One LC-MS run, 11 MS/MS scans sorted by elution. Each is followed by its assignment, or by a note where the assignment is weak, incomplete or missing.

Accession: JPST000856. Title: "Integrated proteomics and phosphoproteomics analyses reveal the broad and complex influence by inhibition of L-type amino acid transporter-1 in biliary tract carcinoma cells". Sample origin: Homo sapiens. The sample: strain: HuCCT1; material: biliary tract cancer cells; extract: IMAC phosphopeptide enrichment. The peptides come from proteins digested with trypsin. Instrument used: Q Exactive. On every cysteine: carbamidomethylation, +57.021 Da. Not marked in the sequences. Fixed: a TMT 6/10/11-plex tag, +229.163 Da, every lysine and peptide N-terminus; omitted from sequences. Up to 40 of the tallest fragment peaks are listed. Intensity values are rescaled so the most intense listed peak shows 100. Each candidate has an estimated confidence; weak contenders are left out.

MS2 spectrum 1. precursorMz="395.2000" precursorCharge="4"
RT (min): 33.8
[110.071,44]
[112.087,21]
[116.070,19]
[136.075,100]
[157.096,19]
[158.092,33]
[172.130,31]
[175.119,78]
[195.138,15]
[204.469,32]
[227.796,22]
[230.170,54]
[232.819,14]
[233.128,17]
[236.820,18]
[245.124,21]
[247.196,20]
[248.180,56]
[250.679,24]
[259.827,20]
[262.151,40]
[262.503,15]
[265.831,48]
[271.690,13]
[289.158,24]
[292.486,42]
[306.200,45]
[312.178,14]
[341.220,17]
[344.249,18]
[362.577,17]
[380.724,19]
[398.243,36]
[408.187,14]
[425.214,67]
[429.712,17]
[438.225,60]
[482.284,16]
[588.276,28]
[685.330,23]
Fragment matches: {"y_1 +R": 175.119, "y_2 +S": 262.151, "y_3 +Y": 425.214, "y_4 +Y": 588.276, "y_5 +P": 685.330, "b_2^2 +RR": 271.690, "y_1-17": 158.092, "y_2-17": 245.124, "y_3-17": 408.187, "b_3-98^2": 306.200, "b_5-98^2": 398.243, "b_5-18^2": 438.225, "imm. R-17": 112.087, "imm. Y": 136.075, "tag ion": 230.170}
Proposed peptide: RRS(+79.97)PSPYYSR (very likely, 90%); alternatively RRSPS(+79.97)PYYSR (long shot, 10%)

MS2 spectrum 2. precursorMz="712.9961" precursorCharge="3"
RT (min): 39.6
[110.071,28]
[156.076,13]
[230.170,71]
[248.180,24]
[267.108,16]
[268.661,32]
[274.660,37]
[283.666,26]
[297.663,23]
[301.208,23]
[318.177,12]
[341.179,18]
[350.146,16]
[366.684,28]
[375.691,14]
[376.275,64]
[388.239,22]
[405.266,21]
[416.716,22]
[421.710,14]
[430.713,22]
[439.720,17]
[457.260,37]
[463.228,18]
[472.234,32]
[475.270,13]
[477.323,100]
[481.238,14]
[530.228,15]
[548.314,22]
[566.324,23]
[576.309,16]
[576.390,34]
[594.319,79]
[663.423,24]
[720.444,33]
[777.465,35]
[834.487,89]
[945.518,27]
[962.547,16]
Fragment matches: {"y_1 +K": 376.275, "y_2 +T": 477.323, "y_3 +V": 576.390, "y_4 +S": 663.423, "y_5 +G": 720.444, "y_6 +G": 777.465, "y_7 +G": 834.487, "y_8 +Q": 962.547, "b_1 +A": 301.208, "b_2 +S": 388.239, "y_8-17": 945.518, "b_3-98": 457.260, "b_4-98": 594.319, "b_4-98^2": 297.663, "b_5-98^2": 341.179, "imm. H": 110.071, "tag ion": 230.170}
Proposed peptide: ASS(+79.97)HSS(+79.97)QTQGGGSVTK (toss-up, 40%); alternatively ASSHS(+79.97)S(+79.97)QTQGGGSVTK (long shot, 35%); alternatively ASS(+79.97)HSSQT(+79.97)QGGGSVTK (long shot, 10%); alternatively ASSHS(+79.97)SQT(+79.97)QGGGSVTK (long shot, 5%)

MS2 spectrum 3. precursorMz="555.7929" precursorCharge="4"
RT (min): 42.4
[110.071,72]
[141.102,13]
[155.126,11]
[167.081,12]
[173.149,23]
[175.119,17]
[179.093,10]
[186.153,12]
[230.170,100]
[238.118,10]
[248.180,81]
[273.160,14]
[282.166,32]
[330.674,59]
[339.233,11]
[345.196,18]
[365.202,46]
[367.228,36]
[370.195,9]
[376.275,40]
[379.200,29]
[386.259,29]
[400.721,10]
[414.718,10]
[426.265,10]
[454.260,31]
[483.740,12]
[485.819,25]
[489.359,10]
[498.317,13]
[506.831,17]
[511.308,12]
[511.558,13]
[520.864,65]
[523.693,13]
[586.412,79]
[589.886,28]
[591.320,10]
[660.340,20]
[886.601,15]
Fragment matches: {"y_1 +K": 376.275, "y_2 +L": 489.359, "y_3 +P": 586.412, "y_5^2 +PK": 520.864, "b_1 +H": 367.228, "b_2 +S": 454.260, "b_3 +H": 591.320, "b_4-98": 660.340, "b_4-98^2": 330.674, "b_5-98^2": 379.200, "b_6-98^2": 414.718, "a_1": 339.233, "a_2": 426.265, "imm. H": 110.071, "tag ion": 230.170}
Proposed peptide: HSHS(+79.97)PASS(+79.97)PKPLK (very likely, 85%); alternatively HSHS(+79.97)PAS(+79.97)SPKPLK (long shot, 10%)

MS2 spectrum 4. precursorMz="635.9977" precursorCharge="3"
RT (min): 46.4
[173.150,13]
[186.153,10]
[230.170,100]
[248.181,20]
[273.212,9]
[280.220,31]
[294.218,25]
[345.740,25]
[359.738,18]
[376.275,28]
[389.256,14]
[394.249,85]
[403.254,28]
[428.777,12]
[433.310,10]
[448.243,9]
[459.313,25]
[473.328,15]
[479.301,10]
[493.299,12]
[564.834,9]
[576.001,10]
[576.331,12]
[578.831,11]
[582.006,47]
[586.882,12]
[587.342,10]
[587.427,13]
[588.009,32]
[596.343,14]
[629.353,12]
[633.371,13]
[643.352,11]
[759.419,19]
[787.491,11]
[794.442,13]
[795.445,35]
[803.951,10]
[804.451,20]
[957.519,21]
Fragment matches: {"y_1 +K": 376.275, "b_1 +K": 587.427, "b_1^2": 294.218, "b_2^2 +M": 359.738, "y_2-64": 459.313, "y_5-64": 759.419, "y_7-64": 957.519, "b_3-98": 787.491, "b_3-98^2": 394.249, "b_5-98^2": 493.299, "b_7-98^2": 578.831, "b_8-98^2": 643.352, "tag ion": 230.170}
Proposed peptide: KMS(+79.97)PTGNEM(+15.99)K (very likely, 85%); alternatively KMSPT(+79.97)GNEM(+15.99)K (long shot, 10%)

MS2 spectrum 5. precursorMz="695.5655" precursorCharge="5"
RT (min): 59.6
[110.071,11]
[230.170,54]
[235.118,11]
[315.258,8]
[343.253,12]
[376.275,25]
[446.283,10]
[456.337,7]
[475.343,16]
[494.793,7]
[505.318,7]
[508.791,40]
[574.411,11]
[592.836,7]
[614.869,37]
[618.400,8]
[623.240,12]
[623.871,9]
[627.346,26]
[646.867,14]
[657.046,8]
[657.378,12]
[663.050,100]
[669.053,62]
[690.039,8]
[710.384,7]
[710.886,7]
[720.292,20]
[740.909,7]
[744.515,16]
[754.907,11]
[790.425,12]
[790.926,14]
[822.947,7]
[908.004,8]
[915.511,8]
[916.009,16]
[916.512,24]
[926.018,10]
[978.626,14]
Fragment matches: {"y_1 +K": 376.275, "y_2 +V": 475.343, "y_3 +V": 574.411, "y_5 +GL": 744.515, "y_7 +PH": 978.626, "b_5^2": 508.791, "b_7^2 +PA": 592.836, "b_8-98^2": 627.346, "b_11-98^2": 754.907, "b_12-98^2": 790.425, "internal PGTDHD": 623.240, "imm. H": 110.071, "tag ion": 230.170, "b_12-98^2+i": 790.926}
Proposed peptide: GNEEKPAS(+79.97)PSAAVPPGTDHDPHGLVVK (very likely, 90%)

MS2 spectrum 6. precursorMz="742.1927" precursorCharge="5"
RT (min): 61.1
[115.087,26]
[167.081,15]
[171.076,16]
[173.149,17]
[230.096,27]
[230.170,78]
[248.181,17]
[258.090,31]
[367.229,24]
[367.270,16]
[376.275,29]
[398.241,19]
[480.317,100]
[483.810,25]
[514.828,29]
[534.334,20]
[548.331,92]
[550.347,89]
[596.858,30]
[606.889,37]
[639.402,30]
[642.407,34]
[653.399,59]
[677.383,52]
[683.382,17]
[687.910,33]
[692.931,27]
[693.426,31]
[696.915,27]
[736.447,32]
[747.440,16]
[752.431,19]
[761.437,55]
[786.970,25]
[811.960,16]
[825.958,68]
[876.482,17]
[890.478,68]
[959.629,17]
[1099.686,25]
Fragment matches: {"y_1 +K": 376.275, "y_2^2 +K": 367.270, "y_4 +PE": 959.629, "b_1 +H": 367.229, "b_2 +I": 480.317, "b_4^2 +KE": 483.810, "b_5^2 +E": 548.331, "b_6^2 +P": 596.858, "b_6^3": 398.241, "b_7^2 +L": 653.399, "b_8^2 +S": 696.915, "b_9^2 +E": 761.437, "b_10^2 +E": 825.958, "b_11^2 +E": 890.478, "y_5-98^2": 514.828, "y_6-98": 1099.686, "y_6-98^2": 550.347, "y_7-98^2": 606.889, "y_8-98^2": 642.407, "y_9-98^2": 692.931, "y_10-98^2": 736.447, "y_11-98^2": 786.970, "b_8-18^2": 687.910, "b_9-18^2": 752.431, "internal PC-28": 230.096, "internal PC": 258.090, "tag ion": 230.170}
Proposed peptide: HIKEEPLSEEEPCTSTAIAS(+79.97)PEKK (near certain, 99%)

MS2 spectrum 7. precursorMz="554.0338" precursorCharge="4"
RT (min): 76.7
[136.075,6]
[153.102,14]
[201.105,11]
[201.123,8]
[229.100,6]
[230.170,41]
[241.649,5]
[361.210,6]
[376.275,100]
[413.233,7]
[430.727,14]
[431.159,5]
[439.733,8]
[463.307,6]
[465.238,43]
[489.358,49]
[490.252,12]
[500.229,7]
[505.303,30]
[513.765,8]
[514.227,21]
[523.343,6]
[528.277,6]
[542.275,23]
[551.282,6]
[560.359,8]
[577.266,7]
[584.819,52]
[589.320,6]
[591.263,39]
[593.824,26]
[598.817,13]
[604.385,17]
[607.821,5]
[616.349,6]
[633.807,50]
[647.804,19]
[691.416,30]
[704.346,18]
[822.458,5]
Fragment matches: {"y_1 +K": 376.275, "y_2 +L": 489.358, "y_3 +D": 604.385, "y_4 +S": 691.416, "y_5 +M": 822.458, "b_1 +M": 361.210, "b_2 +E": 490.252, "b_3 +V": 589.320, "b_4 +D": 704.346, "b_5^2 +R": 430.727, "b_6^2 +S(+79.97)": 514.227, "b_8^2 +PG": 591.263, "b_9^2 +L": 647.804, "b_6-98^2": 465.238, "b_7-98^2": 513.765, "b_9-98^2": 598.817, "internal PM-28": 201.105, "internal PM": 229.100, "internal PMSD": 431.159, "tag ion": 230.170}
Proposed peptide: MEVDRS(+79.97)PGLPMSDLK (near certain, 99%)

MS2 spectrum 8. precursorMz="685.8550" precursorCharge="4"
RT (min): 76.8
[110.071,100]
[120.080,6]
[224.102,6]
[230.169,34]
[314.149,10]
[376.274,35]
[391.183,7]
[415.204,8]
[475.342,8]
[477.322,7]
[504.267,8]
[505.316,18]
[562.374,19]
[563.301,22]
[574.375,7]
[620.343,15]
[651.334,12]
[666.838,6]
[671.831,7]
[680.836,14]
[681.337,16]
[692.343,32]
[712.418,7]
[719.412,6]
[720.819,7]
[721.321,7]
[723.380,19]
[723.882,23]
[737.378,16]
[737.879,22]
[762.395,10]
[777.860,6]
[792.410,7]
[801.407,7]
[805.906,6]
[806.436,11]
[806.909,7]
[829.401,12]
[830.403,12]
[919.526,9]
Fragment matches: {"y_1 +K": 376.274, "y_2 +E": 505.316, "y_3 +D": 620.343, "y_4 +V": 719.412, "y_5 +S": 806.436, "y_6 +L": 919.526, "b_6-98": 762.395, "b_11-98^2": 680.836, "b_11-18^2": 720.819, "b_12-98^2": 737.378, "b_13-98^2": 805.906, "imm. H": 110.071, "imm. F": 120.080, "tag ion": 230.169, "b_11-98^2+i": 681.337, "b_11-18^2+i": 721.321, "b_12-98^2+i": 737.879}
Proposed peptide: STFAGS(+79.97)PERESIHILSVDEK (toss-up, 60%); alternatively S(+79.97)TFAGSPERESIHILSVDEK (long shot, 15%); alternatively STFAGSPERES(+79.97)IHILSVDEK (long shot, 10%); alternatively ST(+79.97)FAGSPERESIHILSVDEK (long shot, 10%)

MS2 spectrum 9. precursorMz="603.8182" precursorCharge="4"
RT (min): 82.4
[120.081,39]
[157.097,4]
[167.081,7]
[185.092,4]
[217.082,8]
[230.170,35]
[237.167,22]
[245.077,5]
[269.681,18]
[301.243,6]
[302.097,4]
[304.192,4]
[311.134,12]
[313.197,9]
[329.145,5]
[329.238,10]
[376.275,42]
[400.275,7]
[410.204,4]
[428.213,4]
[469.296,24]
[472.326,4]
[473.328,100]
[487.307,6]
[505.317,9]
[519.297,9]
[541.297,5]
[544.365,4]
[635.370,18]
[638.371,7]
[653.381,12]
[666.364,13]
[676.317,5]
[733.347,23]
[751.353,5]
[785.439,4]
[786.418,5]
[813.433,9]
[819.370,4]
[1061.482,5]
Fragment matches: {"y_1 +K": 376.275, "y_2 +P": 473.328, "y_2^2": 237.167, "b_1 +V": 329.238, "b_2 +A": 400.275, "b_5 +S(+79.97)PS": 751.353, "b_3-98": 469.296, "b_5-98": 653.381, "b_5-18": 733.347, "b_9-18": 1061.482, "a_1": 301.243, "internal GV": 157.097, "internal PS-18": 167.081, "internal PS": 185.092, "internal TD": 217.082, "internal DE": 245.077, "internal DEG": 302.097, "internal SPSG": 329.145, "internal PSGSV": 428.213, "internal PSGSVL": 541.297, "imm. F": 120.081, "tag ion": 230.170}
Proposed peptide: VAS(+79.97)PSPSGSVLFTDEGVPK (likely, 65%); alternatively VASPS(+79.97)PSGSVLFTDEGVPK (long shot, 25%)

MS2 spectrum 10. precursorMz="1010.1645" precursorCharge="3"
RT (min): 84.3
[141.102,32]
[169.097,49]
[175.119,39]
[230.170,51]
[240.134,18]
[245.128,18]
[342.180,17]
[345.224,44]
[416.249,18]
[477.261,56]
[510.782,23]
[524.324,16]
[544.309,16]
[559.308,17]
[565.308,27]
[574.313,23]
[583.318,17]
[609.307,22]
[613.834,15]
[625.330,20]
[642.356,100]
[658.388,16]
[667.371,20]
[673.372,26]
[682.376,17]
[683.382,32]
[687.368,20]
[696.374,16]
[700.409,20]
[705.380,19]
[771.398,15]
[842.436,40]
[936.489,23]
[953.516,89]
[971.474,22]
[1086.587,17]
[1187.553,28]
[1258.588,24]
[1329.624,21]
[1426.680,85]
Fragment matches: {"y_1 +R": 175.119, "y_3 +GL": 345.224, "y_6 +PAE": 642.356, "y_7 +E": 771.398, "y_8 +A": 842.436, "y_9 +E": 971.474, "y_11 +SE": 1187.553, "y_12 +A": 1258.588, "y_13 +A": 1329.624, "y_14 +P": 1426.680, "b_1 +W": 416.249, "b_2 +Q": 544.309, "b_3 +R": 700.409, "y_6-17": 625.330, "b_3-17": 683.382, "b_6-98": 953.516, "b_6-98^2": 477.261, "b_8-98^2": 574.313, "b_10-98^2": 696.374, "internal PA-28": 141.102, "internal PA": 169.097, "internal PAA": 240.134, "internal PF": 245.128, "internal PPF": 342.180, "tag ion": 230.170}
Proposed peptide: WQRPSS(+79.97)PPPFLPAASEEAEPAEGLR (very likely, 85%); alternatively WQRPS(+79.97)SPPPFLPAASEEAEPAEGLR (long shot, 10%)

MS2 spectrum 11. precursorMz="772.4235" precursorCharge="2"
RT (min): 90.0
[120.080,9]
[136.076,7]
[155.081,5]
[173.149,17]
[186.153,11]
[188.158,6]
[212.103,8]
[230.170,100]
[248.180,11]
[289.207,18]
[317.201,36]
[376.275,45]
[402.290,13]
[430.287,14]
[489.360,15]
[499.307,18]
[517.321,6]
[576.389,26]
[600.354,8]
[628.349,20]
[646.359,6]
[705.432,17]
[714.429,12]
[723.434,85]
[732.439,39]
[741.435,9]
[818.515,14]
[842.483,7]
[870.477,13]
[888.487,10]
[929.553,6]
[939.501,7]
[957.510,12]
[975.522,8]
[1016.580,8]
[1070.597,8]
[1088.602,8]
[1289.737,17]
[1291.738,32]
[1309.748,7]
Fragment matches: {"y_1 +K": 376.275, "y_2 +L": 489.360, "y_3 +S": 576.389, "y_4 +E": 705.432, "y_5 +L": 818.515, "b_1 +S": 317.201, "b_2 +L": 430.287, "y_6-18": 929.553, "y_7-98": 1016.580, "b_3-98": 499.307, "b_4-98": 628.349, "b_5-98": 741.435, "b_6-98": 870.477, "b_7-98": 957.510, "b_8-98": 1070.597, "a_1": 289.207, "a_2": 402.290, "p-98^2": 723.434, "tag ion": 230.170}
Proposed peptide: SLS(+79.97)ELESLK (near certain, 99%)